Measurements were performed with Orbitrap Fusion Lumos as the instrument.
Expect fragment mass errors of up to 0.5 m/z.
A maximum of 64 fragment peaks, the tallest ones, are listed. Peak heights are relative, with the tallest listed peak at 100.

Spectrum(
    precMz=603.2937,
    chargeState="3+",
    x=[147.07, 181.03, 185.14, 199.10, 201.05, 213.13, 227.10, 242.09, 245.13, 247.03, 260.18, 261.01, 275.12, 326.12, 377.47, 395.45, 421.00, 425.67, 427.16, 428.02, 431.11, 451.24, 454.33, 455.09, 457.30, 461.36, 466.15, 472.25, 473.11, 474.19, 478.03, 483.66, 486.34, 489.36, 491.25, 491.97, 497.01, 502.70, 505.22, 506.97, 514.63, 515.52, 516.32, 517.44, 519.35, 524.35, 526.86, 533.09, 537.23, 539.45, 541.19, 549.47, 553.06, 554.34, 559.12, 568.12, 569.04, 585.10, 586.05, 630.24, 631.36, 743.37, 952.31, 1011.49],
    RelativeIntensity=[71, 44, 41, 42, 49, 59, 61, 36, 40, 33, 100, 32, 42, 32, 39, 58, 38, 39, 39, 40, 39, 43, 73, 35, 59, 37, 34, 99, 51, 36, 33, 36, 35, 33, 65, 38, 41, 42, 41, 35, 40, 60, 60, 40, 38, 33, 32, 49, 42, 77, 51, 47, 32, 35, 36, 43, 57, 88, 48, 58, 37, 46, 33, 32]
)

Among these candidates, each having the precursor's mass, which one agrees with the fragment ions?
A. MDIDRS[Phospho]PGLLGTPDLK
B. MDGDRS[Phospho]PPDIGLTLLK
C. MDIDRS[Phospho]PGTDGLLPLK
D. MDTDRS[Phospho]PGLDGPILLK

A fits best.

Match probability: 99%
Peak identities: y1 = 147.07 | y2 = 260.18 | y4 = 472.25 | y6 = 630.24 | y7 = 743.37 | y9^2+ = 457.30 | b2 = 247.03 | b8 = 952.31